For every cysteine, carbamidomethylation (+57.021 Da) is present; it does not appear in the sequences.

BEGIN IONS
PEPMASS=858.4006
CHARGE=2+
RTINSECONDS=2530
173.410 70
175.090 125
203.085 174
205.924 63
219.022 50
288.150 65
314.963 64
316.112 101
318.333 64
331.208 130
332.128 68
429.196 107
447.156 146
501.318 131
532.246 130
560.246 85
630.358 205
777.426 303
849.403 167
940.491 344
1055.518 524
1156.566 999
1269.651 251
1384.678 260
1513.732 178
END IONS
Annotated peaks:
175.09: a2+
203.09: b2+
316.11: int(AED)
331.21: y3+
332.13: b3+
429.20: int(AEDL)
447.16: b4+
501.32: y5+
630.36: y6+
777.43: y7+
849.40: parent-H2O++
940.49: y8+
1055.52: y9+
1156.57: y10+
1269.65: y11+
1384.68: y12+
1513.73: y13+
Hits:
#1 MAEDLTDYFEGLGVR (prob. 99%)
Modified residues: none
Matched intensity: 88%
Backbone bonds with an ion: 10 of 14
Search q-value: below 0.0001
Taxon: Ferrimicrobium acidiphilum
Order taken from the database: M1-A2, G11-L12, G13-R15

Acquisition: Organism of origin: Ferrimicrobium acidiphilum DSM 19497. Conditions of this sample: strain: DSM 19497; material: cells. The digestion used trypsin. Spectra from Orbitrap Fusion, fragmentation method HCD.